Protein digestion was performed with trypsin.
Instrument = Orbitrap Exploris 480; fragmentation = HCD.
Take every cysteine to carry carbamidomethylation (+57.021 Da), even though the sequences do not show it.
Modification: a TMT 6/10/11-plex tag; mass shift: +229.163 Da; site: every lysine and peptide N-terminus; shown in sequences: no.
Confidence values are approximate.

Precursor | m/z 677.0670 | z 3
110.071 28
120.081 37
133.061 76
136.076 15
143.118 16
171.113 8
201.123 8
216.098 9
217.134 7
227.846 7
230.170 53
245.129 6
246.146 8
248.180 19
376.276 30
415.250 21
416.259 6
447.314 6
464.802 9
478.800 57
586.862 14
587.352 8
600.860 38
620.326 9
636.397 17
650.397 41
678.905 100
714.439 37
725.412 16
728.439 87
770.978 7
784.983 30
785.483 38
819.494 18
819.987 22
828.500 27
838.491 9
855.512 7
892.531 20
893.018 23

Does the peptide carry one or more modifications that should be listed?
None.

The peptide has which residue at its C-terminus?
Asparagine, written N.

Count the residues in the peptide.
Peptide length = 16 residues.

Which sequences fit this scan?
1. GQPSKPFVGVLSAGIN [99%]

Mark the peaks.
678.905 = b9(2+), 728.439 = b10(2+), 133.061 = y1, 478.800 = b5(2+), 230.170 = tag ion, 650.397 = b8(2+), 785.483 = b11(2+) 13C, 600.860 = b7(2+), 120.081 = imm. F, 784.983 = b11(2+), 828.500 = b12(2+), 819.987 = b12-NH3(2+), 415.250 = b2, 892.531 = b14(2+), 819.494 = b12-H2O(2+), 143.118 = internal GI-CO, 216.098 = internal SAG, 201.123 = internal LS, 246.146 = y2, 171.113 = internal GI, 217.134 = internal PF-CO, 245.129 = internal PF